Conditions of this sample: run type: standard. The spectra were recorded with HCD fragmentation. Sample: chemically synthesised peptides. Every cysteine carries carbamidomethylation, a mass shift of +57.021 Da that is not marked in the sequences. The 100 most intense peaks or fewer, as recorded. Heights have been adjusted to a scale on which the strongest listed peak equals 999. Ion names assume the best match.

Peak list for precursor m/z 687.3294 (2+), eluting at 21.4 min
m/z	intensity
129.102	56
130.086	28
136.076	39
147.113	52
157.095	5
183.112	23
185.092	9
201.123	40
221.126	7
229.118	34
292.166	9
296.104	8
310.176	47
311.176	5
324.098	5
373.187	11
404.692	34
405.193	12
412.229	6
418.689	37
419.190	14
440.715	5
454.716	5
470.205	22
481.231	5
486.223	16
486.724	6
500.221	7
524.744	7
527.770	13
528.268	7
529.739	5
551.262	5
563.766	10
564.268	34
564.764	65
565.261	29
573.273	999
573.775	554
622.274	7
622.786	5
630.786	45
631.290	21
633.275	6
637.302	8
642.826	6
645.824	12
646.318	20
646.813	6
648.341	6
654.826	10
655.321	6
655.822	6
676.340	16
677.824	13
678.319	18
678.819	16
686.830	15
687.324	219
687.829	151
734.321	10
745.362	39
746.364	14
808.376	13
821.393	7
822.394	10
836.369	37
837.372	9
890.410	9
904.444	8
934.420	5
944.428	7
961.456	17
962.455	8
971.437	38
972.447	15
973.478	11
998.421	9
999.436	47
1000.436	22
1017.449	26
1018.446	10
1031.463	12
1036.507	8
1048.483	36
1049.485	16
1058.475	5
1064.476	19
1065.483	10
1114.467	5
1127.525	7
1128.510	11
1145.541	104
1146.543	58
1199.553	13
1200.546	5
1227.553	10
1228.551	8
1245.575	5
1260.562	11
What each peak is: y1 +K at 147.113 | y2 +Y at 310.176 | y3 +C at 470.205 | y4 +Y at 633.275 | y5 +T at 734.321 | y6 +R at 890.410 | y7 +A at 961.456 | y7++ at 481.231 | y8 +S at 1048.483 | y8++ at 524.744 | y9 +P at 1145.541 | y9++ at 573.273 | y10 +D at 1260.562 | y10++ at 630.786 | b2 +LD at 229.118 | b8 at 904.444 | b9 +C at 1064.476 | b10 +Y at 1227.553 | y1-H2O at 129.102 | y1-NH3 at 130.086 | y2-H2O at 292.166 | y7-NH3 at 944.428 | y8-NH3 at 1031.463 | y9-H2O at 1127.525 | y9-NH3 at 1128.510 | y9-H2O++ at 564.268 | y9-NH3++ at 564.764 | y10-NH3++ at 622.274 | a2 at 201.123 | a10 at 1199.553 | precursor-H2O++ at 678.319 | precursor++ at 687.324 | int. PS-CO at 157.095 | int. PS at 185.092 | int. YC-CO at 296.104 | int. YC at 324.098 | int. PSAR at 412.229 | int. PSARTY at 676.340 | imm(Y) at 136.076 | y2 13C at 311.176 | y9-NH3++ 13C at 565.261 | y9++ 13C at 573.775 | y10++ 13C at 631.290 | precursor-H2O++ 13C at 678.819 | precursor++ 13C at 687.829 | y7 13C at 962.455 | y8 13C at 1049.485 | b9 13C at 1065.483 | y9 13C at 1146.543 | a10 13C at 1200.546 | b10 13C at 1228.551
Candidate sequences:
1. LDPSARTYCYK - secure, 99%
PTMs: only the fixed ones
Formula: C60H92N16O19S
Monoisotopic mass: 1372.6445 Da
Precursor mass error: -0.2 ppm
Bond coverage: 10 of 10
Order not fixed by the main ion series: none